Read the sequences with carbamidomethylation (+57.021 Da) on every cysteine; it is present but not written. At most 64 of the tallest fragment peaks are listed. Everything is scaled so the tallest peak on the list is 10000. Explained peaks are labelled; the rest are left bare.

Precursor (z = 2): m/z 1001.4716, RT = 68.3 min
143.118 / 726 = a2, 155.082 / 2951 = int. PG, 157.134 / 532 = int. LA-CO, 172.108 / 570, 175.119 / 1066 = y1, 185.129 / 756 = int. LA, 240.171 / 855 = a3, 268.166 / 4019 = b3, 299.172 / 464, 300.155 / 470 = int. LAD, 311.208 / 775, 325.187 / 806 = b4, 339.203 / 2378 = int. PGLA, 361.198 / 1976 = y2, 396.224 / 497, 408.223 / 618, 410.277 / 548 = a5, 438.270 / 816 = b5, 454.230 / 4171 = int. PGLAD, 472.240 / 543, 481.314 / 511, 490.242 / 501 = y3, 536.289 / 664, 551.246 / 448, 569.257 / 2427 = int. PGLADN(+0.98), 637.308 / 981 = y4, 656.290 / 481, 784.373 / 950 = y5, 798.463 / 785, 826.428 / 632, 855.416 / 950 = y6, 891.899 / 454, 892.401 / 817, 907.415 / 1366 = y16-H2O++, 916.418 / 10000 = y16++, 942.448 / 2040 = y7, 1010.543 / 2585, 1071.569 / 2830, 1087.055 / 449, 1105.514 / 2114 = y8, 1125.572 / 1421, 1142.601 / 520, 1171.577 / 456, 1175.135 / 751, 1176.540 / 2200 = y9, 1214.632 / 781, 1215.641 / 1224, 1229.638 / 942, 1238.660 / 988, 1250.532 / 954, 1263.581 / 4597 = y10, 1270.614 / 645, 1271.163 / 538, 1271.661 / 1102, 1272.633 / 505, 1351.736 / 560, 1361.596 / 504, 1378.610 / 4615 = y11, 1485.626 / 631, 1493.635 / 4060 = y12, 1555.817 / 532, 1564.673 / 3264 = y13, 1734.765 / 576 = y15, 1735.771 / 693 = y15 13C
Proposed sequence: GIPGLADN(+0.98)SAYSAFFEWR
Chance of being right: 0.99
PTMs: deamidation on N8
Formula: C93H128N22O28
Theoretical neutral mass: 2000.9268 Da
Mass error: +0.9 ppm
Matched intensity: 70%
Bond coverage: 16 of 17
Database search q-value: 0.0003
From protein: Glutathione S-transferase (gst1, P74665)
Location: 219-236
Taxon: Synechocystis sp.
Neutral mass: 2000.929 Da
Stretches of unproven order: G1-I2

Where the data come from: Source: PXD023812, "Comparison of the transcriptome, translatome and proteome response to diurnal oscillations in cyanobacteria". Biological source: Synechocystis sp. PCC 6803 substr. GT-I. Recorded for this sample: strain: PCC 6803 substrain GT-I; material: cells; medium: BG-11; setting: turbidostat photobioreactor, artificial day-night light regime, 7% CO2. Protein cleavage by trypsin. Measured on Q Exactive HF (HCD).